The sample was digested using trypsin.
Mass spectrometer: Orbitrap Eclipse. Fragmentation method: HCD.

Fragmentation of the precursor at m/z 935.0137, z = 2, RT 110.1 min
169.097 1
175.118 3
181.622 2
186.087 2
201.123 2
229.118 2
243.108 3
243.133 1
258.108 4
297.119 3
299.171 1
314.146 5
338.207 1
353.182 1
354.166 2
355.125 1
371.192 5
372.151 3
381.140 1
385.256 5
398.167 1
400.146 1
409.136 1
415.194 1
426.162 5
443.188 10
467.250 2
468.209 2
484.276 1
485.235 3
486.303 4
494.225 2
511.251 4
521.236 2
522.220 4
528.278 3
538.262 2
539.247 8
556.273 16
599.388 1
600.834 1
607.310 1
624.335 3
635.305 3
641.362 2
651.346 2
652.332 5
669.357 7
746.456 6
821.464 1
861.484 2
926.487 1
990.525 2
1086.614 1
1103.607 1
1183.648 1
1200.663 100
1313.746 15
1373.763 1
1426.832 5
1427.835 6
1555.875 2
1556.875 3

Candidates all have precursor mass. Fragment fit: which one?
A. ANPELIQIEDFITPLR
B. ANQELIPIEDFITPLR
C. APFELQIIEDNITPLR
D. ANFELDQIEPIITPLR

B
Series b and y, matched ions: 9 for A, 18 for B, 6 for C and 5 for D.

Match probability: 99%
Explained peaks: 175.12 is y(1), 186.09 is b(2), 243.11 is int(NQ), 243.13 is int(EL), 258.11 is int(QE), 297.12 is b(3)-NH3, 314.15 is b(3), 353.18 is int(QEL-H2O), 371.19 is int(QEL), 372.15 is int(NQE), 385.26 is y(3), 415.19 is a(4), 426.16 is b(4)-NH3, 443.19 is b(4), 484.28 is int(QELI), 485.24 is int(NQEL), 486.30 is y(4), 528.28 is a(5), 538.26 is b(5)-H2O, 539.25 is b(5)-NH3, 556.27 is b(5), 599.39 is y(5), 600.83 is y(10) 2+, 641.36 is a(6), 651.35 is b(6)-H2O, 652.33 is b(6)-NH3, 669.36 is b(6), 746.46 is y(6), 861.48 is y(7), 926.49 is precursor-NH3 2+, 990.53 is y(8), 1103.61 is y(9), 1200.66 is y(10), 1313.75 is y(11), 1426.83 is y(12), 1427.84 is y(12) 13C, 1555.88 is y(13), 1556.88 is y(13) 13C